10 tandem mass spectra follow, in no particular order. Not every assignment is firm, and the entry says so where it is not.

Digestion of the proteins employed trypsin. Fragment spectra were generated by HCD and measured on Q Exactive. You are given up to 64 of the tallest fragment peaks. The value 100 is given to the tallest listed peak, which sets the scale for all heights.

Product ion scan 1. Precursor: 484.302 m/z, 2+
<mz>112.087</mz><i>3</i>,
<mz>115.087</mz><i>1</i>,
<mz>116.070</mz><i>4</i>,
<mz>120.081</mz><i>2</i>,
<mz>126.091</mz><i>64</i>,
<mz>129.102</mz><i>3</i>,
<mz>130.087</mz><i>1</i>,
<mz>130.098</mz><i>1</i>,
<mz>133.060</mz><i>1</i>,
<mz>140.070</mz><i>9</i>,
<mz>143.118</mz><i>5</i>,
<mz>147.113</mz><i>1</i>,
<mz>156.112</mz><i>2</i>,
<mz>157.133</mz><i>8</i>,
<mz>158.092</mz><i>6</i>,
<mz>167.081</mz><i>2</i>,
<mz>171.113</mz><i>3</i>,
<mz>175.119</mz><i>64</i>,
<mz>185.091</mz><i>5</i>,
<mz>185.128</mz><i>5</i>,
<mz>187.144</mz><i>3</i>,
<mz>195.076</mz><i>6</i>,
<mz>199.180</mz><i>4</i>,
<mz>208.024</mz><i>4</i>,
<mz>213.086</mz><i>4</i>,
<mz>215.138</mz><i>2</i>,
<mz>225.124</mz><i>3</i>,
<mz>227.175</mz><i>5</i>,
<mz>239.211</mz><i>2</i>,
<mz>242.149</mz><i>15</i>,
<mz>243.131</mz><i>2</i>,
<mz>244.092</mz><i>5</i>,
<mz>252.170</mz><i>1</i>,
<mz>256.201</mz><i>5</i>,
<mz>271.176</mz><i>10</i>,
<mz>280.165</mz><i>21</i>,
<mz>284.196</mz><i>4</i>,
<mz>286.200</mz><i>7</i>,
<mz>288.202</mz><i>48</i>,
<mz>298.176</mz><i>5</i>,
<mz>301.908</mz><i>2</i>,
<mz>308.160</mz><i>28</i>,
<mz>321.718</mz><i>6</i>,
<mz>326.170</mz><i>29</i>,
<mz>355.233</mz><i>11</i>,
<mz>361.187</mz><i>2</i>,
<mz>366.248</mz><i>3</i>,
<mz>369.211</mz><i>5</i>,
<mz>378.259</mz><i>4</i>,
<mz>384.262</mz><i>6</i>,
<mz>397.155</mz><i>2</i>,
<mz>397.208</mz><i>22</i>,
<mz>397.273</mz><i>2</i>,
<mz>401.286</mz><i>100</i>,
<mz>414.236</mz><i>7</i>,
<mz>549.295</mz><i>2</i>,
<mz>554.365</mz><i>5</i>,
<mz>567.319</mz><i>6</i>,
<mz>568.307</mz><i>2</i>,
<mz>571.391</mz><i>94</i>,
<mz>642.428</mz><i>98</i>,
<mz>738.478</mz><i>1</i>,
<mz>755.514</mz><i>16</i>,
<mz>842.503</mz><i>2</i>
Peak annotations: 112.087 immonium R-NH3; 158.092 y(1)-NH3; 175.119 y(1); 187.144 int. IT-CO; 199.180 int. LL-CO; 215.138 int. IT; 225.124 b(2); 227.175 int. LL; 242.149 int. QL; 271.176 y(2)-NH3; 288.202 y(2); 298.176 a(3); 308.160 b(3)-H2O; 321.718 y(5)++; 326.170 b(3); 355.233 int. QLL; 384.262 y(3)-NH3; 401.286 y(3); 567.319 b(5); 642.428 y(5)
Candidates, best first:
#1 (pyro)-QITQLLLR 60%
#2 something unlisted 40%

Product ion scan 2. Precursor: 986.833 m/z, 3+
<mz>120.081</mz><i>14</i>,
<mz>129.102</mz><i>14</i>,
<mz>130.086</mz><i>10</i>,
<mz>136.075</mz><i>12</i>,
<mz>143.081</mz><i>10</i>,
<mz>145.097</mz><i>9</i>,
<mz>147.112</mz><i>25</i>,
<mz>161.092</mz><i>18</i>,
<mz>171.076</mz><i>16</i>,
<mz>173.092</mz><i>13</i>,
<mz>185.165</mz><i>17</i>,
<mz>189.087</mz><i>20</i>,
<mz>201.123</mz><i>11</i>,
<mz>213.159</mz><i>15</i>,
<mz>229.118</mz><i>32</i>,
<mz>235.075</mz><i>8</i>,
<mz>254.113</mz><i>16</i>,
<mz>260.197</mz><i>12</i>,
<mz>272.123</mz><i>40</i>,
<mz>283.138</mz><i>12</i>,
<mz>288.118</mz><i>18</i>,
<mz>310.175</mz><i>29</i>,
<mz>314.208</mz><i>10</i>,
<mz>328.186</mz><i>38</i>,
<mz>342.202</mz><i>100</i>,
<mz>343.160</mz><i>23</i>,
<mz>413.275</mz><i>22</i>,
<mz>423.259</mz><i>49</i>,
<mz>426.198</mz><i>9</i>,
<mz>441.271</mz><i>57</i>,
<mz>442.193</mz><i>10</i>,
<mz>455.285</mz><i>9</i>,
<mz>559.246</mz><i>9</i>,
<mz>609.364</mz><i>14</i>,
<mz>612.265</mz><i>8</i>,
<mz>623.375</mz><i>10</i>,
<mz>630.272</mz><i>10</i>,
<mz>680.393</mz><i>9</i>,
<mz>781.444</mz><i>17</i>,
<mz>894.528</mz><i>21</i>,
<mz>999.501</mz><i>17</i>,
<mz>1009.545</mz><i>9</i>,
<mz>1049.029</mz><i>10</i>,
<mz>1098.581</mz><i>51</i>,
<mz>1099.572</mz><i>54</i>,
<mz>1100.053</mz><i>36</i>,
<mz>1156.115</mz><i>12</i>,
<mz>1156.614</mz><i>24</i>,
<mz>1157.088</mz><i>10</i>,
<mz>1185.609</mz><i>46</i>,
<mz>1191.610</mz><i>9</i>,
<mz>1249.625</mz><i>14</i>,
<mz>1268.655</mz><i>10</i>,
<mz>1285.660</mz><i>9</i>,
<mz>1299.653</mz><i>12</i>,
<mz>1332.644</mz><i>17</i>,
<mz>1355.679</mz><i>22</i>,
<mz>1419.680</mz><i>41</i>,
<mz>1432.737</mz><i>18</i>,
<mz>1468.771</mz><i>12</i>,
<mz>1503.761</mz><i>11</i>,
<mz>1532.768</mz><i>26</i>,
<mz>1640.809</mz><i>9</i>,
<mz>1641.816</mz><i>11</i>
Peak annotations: no ion series assigned
Candidates, best first: no confident match

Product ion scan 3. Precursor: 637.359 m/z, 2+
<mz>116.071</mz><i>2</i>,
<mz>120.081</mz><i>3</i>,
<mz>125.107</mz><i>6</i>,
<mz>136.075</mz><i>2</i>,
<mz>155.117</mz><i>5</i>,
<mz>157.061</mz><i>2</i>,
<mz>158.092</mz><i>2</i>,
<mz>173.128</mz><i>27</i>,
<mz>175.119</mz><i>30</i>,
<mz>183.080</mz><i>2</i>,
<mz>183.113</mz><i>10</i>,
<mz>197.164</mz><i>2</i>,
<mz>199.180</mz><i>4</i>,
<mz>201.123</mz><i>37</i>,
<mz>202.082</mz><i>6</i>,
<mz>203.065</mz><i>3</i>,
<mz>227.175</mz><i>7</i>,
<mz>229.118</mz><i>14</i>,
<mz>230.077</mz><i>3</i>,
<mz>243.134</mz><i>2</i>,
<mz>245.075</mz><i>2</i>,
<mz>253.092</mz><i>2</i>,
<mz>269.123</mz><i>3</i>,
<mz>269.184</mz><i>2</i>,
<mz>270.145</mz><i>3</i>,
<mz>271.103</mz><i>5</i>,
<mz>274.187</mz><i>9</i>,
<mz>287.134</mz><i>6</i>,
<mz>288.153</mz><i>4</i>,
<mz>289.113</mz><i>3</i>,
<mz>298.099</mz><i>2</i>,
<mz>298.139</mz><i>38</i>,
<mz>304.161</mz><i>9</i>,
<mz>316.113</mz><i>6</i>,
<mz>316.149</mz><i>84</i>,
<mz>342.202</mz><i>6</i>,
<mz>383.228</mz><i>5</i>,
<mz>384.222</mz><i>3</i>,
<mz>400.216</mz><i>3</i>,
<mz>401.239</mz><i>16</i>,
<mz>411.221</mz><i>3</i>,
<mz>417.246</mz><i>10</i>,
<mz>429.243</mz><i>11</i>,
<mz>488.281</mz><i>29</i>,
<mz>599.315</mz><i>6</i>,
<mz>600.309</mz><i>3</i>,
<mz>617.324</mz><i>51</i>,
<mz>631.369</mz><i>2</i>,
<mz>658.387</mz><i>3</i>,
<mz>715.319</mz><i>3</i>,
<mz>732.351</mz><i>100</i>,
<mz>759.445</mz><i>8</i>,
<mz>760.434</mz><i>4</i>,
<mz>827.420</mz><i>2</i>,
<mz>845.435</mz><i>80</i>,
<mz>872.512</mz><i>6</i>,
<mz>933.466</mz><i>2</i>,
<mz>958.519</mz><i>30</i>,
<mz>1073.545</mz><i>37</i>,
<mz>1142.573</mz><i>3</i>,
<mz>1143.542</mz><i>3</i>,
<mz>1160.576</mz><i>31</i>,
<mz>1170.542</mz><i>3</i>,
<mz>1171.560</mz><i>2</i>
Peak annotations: 158.092 y(1)-NH3; 175.119 y(1); 202.082 b(2); 271.103 b(3)-H2O; 274.187 y(2); 289.113 b(3); 488.281 y(4); 658.387 y(6); 872.512 y(8)
Candidates, best first:
#1 NSSLITGIVDVR 75%
#2 something unlisted 25%

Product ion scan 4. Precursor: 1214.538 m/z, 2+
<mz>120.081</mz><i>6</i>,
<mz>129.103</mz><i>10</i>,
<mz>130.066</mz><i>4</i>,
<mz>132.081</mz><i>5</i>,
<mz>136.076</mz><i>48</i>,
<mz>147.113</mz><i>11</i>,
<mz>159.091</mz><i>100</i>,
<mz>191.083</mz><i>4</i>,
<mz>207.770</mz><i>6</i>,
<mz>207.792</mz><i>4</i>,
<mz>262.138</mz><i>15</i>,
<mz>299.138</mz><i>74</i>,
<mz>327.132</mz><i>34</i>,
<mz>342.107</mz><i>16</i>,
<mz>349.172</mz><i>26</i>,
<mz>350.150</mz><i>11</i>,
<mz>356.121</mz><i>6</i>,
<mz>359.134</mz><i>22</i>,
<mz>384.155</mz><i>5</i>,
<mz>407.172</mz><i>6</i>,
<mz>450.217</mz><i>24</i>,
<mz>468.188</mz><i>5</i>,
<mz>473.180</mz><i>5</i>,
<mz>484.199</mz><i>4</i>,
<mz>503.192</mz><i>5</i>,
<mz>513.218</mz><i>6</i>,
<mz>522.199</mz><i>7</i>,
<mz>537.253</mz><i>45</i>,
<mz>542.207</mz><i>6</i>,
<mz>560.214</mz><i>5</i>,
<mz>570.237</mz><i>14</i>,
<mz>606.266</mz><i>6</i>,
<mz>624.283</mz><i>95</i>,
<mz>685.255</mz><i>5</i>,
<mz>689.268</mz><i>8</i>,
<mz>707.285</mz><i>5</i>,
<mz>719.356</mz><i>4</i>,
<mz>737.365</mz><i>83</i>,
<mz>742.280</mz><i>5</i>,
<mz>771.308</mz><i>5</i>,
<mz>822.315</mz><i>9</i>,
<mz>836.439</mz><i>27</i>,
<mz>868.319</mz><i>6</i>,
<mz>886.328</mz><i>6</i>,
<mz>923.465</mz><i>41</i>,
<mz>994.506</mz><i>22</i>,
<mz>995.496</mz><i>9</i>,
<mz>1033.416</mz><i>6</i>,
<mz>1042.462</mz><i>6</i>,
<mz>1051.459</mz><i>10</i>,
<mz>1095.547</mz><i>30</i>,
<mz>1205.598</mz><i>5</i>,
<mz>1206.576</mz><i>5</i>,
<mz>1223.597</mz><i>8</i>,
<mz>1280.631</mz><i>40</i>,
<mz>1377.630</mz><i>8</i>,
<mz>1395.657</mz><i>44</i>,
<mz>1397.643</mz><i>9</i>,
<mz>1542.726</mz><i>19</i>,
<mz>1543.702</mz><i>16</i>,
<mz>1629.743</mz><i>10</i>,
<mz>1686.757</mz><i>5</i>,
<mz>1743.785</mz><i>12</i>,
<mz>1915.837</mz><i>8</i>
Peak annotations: no ion series assigned
Candidates, best first: no peptide assigned

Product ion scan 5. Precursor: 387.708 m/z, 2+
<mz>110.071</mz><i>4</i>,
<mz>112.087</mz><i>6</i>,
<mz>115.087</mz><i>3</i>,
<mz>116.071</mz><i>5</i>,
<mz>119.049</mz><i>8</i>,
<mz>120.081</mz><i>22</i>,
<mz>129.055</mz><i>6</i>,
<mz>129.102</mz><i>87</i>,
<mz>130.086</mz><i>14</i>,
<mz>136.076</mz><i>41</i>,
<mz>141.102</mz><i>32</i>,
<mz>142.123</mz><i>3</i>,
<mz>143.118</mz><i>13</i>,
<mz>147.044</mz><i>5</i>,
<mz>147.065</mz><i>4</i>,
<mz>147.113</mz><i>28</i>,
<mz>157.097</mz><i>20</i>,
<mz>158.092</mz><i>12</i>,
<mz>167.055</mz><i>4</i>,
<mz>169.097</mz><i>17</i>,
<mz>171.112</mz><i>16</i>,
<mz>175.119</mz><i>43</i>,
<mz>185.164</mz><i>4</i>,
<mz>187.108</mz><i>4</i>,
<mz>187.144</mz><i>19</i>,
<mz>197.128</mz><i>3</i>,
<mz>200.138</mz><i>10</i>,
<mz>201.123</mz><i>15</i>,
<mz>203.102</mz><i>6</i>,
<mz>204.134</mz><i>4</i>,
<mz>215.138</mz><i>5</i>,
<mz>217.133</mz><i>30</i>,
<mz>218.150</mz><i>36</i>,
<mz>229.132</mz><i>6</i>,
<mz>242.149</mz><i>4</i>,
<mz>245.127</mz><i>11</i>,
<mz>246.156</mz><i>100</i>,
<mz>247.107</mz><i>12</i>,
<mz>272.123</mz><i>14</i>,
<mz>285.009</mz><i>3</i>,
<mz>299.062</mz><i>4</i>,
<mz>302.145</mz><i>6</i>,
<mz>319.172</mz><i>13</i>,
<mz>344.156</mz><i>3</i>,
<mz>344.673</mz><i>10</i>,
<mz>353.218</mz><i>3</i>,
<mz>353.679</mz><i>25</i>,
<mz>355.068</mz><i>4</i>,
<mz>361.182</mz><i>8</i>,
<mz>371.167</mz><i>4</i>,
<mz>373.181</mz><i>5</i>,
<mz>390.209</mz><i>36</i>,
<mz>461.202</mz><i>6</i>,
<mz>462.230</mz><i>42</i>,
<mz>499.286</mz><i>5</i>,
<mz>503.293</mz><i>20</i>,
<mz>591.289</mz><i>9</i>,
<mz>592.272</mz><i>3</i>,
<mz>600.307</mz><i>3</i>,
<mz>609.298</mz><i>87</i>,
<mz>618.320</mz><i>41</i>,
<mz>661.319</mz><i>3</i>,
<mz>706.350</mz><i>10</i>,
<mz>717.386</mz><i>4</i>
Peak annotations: 112.087 immonium R-NH3; 129.102 a(2); 157.097 b(2); 158.092 y(1)-NH3; 175.119 y(1); 242.149 int. IAG; 245.127 y(2)-NH3; 272.123 b(3); 302.145 y(3)-NH3; 319.172 y(3); 373.181 y(4)-NH3; 390.209 y(4); 503.293 y(5); 618.320 y(6); 717.386 y(7)
Candidates, best first:
#1 GVDIAGSR 95%
Explained intensity: 31%
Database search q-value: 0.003
Residues whose order the peaks leave open: G6-S7

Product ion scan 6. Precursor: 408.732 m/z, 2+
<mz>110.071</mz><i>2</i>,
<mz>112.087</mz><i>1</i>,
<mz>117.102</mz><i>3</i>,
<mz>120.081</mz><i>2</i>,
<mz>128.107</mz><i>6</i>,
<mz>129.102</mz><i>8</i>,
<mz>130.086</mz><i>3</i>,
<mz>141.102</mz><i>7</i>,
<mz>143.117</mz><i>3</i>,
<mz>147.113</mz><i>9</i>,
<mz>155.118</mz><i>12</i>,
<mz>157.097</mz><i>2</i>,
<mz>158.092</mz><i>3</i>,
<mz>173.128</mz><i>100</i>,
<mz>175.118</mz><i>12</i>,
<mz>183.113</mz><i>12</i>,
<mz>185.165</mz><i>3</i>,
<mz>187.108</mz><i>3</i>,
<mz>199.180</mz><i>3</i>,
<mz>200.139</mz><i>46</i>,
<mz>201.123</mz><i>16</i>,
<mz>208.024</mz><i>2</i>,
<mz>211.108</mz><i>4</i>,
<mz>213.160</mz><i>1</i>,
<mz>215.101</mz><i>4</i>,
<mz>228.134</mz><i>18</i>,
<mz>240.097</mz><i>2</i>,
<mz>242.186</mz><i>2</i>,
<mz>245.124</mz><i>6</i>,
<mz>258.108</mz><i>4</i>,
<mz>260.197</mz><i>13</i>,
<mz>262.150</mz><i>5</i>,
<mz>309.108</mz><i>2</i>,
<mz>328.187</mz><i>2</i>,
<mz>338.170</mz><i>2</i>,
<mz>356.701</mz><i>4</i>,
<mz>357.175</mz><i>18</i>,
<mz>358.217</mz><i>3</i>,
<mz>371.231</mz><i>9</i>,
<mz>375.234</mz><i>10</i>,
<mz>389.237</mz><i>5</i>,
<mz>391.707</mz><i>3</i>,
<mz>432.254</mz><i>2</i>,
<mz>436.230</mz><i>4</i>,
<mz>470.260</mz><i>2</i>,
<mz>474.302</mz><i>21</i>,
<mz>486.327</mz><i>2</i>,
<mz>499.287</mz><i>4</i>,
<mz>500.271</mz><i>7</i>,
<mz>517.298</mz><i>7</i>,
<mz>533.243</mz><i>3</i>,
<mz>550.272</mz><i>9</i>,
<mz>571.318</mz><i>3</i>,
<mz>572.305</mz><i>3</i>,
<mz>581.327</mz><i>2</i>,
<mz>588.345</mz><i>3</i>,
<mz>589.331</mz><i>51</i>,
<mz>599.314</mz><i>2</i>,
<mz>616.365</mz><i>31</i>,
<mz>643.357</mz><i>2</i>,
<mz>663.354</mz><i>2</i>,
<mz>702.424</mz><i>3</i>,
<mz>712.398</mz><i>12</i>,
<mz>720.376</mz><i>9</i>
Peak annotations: 112.087 immonium R-NH3; 158.092 y(1)-NH3; 175.118 y(1); 200.139 a(2); 211.108 b(2)-NH3; 228.134 b(2); 571.318 b(5); 572.305 y(5)-NH3; 589.331 y(5); 702.424 y(6)
Candidates, best first:
#1 NITLEAR 55%
#2 NLAKGDAK 15%
#3 something unlisted 30%

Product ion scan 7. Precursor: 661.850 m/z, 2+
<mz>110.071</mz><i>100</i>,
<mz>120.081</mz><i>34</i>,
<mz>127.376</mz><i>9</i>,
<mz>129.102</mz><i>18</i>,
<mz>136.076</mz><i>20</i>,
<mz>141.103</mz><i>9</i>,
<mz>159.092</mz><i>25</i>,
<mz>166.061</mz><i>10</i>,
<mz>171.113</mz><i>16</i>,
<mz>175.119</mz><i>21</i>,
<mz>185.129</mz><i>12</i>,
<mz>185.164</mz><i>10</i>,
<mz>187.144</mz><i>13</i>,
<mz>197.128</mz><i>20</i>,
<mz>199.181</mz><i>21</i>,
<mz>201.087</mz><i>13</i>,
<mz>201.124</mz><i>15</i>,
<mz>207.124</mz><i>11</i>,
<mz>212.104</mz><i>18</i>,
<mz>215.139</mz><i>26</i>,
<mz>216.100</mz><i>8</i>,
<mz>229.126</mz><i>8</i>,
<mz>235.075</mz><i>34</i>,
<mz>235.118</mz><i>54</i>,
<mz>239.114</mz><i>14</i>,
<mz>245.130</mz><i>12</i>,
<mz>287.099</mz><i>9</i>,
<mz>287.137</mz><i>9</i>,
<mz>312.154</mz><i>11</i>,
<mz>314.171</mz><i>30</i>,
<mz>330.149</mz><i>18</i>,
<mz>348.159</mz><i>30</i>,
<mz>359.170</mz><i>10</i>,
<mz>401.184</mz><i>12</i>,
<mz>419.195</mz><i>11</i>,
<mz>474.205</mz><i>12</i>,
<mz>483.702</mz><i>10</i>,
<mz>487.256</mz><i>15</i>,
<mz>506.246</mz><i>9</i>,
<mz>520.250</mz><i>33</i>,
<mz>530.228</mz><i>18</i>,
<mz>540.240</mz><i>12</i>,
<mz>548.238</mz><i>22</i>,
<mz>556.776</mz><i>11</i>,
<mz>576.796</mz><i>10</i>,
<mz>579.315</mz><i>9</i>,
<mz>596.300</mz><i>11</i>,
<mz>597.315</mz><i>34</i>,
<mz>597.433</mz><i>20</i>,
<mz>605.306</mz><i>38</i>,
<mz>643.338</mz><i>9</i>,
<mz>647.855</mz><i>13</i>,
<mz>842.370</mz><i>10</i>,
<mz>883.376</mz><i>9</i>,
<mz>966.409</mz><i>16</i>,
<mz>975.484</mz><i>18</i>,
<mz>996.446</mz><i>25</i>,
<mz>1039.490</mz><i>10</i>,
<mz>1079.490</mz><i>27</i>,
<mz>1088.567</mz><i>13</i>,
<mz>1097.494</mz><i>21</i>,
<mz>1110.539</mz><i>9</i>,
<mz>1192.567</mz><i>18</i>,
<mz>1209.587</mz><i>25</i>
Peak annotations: no ion series assigned
Candidates, best first: unassigned

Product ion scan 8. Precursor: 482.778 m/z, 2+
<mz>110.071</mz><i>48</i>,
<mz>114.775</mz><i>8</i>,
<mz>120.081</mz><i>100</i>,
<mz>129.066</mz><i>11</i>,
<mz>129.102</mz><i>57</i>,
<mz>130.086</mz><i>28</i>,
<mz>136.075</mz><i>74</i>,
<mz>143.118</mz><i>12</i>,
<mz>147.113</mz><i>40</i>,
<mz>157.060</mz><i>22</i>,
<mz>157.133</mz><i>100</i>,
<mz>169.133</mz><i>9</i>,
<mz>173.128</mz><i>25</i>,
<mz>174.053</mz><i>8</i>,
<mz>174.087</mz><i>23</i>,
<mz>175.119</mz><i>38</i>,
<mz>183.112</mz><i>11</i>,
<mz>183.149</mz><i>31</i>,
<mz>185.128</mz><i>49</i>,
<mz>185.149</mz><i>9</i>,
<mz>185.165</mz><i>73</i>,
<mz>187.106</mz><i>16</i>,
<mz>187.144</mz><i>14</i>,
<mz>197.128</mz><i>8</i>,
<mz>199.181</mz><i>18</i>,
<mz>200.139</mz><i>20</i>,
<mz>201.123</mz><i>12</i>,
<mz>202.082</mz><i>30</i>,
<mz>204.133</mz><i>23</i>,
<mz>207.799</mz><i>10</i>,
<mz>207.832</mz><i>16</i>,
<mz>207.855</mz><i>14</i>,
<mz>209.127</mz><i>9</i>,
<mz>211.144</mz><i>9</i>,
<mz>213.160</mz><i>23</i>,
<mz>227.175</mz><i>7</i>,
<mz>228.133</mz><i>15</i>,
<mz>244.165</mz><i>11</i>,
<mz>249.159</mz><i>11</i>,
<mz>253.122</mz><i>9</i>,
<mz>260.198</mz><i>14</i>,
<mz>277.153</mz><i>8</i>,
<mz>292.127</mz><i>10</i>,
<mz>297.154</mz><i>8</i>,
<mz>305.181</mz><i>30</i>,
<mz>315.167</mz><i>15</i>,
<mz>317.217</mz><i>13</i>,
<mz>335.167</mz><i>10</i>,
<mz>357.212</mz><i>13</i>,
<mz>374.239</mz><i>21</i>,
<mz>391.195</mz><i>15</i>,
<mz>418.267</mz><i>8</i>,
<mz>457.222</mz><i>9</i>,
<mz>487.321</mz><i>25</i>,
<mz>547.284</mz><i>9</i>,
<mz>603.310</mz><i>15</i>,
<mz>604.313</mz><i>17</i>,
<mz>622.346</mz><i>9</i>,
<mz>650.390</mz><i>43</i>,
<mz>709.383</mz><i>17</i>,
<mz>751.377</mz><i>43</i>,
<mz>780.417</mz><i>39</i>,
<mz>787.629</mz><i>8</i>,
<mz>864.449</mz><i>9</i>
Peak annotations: 129.102 y(1)-H2O; 130.086 y(1)-NH3; 136.075 immonium Y; 147.113 y(1); 174.087 a(2); 202.082 b(2); 244.165 y(4)++; 260.198 y(2); 297.154 b(3)-H2O; 315.167 b(3); 357.212 y(3)-NH3; 374.239 y(3); 391.195 int. YLN; 487.321 y(4); 650.390 y(5)
Candidates, best first:
#1 NSLYLNLK 90%
Explained intensity: 28%
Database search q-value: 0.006
Residues whose order the peaks leave open: N1-S2

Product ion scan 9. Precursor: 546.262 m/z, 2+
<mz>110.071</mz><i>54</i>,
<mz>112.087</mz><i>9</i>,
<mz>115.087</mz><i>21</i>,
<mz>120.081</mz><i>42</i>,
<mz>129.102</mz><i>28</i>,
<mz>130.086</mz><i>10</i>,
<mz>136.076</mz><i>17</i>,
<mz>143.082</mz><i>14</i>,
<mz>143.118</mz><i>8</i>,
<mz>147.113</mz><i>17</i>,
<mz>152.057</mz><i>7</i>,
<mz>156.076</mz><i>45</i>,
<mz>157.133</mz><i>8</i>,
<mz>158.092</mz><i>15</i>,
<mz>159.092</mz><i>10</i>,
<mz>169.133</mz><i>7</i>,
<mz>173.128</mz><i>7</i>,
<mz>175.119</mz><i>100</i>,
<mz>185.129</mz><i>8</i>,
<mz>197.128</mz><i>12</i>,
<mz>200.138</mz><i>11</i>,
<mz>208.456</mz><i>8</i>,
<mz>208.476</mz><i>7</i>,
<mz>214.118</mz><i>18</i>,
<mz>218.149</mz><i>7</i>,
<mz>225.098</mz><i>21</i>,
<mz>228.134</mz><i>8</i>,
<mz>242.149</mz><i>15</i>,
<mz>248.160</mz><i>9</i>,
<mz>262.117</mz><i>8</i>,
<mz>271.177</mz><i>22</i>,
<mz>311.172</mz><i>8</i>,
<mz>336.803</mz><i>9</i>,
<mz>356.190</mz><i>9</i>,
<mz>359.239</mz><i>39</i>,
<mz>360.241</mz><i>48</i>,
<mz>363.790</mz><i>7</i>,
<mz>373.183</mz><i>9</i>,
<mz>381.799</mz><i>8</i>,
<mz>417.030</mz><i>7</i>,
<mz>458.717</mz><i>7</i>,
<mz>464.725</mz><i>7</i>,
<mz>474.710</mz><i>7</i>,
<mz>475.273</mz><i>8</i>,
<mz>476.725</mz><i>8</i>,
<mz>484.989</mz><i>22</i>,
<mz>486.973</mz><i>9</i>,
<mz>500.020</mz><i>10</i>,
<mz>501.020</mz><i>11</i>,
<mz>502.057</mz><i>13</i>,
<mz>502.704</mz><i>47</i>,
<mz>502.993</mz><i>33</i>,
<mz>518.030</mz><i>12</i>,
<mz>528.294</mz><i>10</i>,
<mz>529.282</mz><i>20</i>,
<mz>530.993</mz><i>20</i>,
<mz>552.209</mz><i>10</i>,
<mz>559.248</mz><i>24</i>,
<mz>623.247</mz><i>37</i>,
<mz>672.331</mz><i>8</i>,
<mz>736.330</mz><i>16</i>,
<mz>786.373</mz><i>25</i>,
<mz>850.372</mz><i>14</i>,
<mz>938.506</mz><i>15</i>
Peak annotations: 112.087 immonium R-NH3; 115.087 a(2); 143.082 b(2); 158.092 y(1)-NH3; 175.119 y(1); 242.149 b(3); 356.190 b(4); 373.183 y(3)-CH4SO; 552.209 y(4); 559.248 y(5)-CH4SO; 623.247 y(5); 672.331 y(6)-CH4SO; 736.330 y(6); 786.373 y(7)-CH4SO; 850.372 y(7)
Candidates, best first:
#1 AAVNIADM(ox)DR 90%
Explained intensity: 29%
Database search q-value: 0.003
Residues whose order the peaks leave open: D7-D9

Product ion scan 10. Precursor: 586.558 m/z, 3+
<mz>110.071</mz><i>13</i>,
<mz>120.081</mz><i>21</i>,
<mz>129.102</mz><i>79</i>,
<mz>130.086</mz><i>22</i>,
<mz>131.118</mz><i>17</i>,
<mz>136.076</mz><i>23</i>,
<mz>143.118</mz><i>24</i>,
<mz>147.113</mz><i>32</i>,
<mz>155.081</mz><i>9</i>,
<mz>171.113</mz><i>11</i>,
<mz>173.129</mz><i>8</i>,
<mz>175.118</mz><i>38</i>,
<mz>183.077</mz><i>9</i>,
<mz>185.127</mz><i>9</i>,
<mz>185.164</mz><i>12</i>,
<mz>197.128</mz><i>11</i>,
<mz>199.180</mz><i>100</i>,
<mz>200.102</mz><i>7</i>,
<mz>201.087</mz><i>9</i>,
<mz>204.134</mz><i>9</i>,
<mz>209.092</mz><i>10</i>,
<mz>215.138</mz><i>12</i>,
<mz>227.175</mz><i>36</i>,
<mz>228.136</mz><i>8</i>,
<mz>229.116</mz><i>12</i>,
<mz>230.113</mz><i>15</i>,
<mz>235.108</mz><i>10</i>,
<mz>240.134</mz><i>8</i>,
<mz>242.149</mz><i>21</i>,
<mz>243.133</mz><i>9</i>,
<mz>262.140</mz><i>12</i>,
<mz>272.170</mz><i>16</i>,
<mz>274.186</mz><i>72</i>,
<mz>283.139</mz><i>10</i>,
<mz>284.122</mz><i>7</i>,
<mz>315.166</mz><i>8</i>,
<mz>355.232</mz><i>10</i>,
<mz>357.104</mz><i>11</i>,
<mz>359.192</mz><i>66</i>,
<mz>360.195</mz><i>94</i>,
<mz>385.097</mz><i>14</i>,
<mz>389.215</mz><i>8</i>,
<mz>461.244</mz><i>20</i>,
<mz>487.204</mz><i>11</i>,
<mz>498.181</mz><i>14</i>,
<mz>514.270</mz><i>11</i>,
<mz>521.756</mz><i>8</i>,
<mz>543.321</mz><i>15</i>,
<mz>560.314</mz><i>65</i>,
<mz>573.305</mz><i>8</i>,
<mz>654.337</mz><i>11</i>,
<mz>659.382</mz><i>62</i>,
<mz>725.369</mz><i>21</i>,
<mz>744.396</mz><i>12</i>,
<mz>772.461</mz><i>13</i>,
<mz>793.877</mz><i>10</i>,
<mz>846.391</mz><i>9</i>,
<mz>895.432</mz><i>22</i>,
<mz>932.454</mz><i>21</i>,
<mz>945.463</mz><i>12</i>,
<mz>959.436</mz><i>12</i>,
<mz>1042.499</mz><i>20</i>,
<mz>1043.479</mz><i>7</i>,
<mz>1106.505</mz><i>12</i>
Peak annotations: no ion series assigned
Candidates, best first: unknown